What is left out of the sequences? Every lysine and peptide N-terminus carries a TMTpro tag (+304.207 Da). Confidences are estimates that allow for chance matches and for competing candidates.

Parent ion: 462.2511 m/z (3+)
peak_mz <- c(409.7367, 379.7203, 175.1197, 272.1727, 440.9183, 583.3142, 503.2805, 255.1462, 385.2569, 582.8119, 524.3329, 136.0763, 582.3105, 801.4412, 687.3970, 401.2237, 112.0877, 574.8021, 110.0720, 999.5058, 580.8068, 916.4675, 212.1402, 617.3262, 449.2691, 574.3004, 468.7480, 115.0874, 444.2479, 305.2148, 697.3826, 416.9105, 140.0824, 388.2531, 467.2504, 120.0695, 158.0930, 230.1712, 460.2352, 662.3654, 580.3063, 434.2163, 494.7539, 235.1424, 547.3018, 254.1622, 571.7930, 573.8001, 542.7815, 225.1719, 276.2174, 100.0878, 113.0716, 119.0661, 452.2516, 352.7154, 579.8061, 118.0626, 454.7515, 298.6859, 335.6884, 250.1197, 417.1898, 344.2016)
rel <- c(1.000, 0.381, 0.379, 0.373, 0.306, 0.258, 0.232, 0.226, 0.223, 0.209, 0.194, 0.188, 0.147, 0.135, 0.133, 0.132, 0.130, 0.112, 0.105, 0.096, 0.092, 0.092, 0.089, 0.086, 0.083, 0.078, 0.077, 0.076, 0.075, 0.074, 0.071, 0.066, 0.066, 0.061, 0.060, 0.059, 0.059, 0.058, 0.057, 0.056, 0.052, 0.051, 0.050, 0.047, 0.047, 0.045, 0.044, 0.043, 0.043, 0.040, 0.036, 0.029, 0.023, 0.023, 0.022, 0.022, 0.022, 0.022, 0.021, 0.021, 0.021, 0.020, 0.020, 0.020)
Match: M(ox)DNYRIPR
Certainty: 99%
Chemical formula: C53[13C]7H98N16[15N]2O17S
Error: +4.4 ppm
Share of listed intensity explained: 59%
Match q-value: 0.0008
Precursor neutral mass: 1383.731 Da
Residues the ladder does not order: Y4-R5
Annotated peaks:
| m/z | ion |
|---|---|
| 112.0877 | imm R-NH3 |
| 136.0763 | imm Y |
| 158.0930 | y1-NH3 |
| 175.1197 | y1 |
| 254.1622 | y2-H2O |
| 255.1462 | y2-NH3 |
| 272.1727 | y2 |
| 305.2148 | cleaved tag |
| 344.2016 | y5-NH3 2+ |
| 352.7154 | y5 2+ |
| 385.2569 | y3 |
| 401.2237 | y6-NH3 2+ |
| 409.7367 | y6 2+ |
| 434.2163 | int NYR |
| 440.9183 | precursor-CH4SO 3+ |
| 452.2516 | b1 |
| 467.2504 | y7 2+ |
| 503.2805 | b2-CH4SO |
| 524.3329 | y4-NH3 |
| 547.3018 | int NYRI |
| 617.3262 | b3-CH4SO |
| 687.3970 | y5-NH3 |
| 801.4412 | y6-NH3 |
| 916.4675 | y7-NH3 |

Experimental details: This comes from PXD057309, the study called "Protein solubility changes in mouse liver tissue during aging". The sample under study is from Mus musculus. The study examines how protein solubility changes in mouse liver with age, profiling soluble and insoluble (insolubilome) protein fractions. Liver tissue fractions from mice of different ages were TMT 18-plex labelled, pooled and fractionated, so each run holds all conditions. Liver fractions run on short gels, in-gel trypsin digestion, TMT 18-plex labelling, pooled, basic pH reverse-phase offline fractionation, nano C18 acidic LC-MS/MS (90 min) in data-dependent HCD mode. The sample: run type: fraction series; material: liver; fraction: 40. Digestion: trypsin. Fragmentation by HCD; spectra measured on Orbitrap Exploris 480.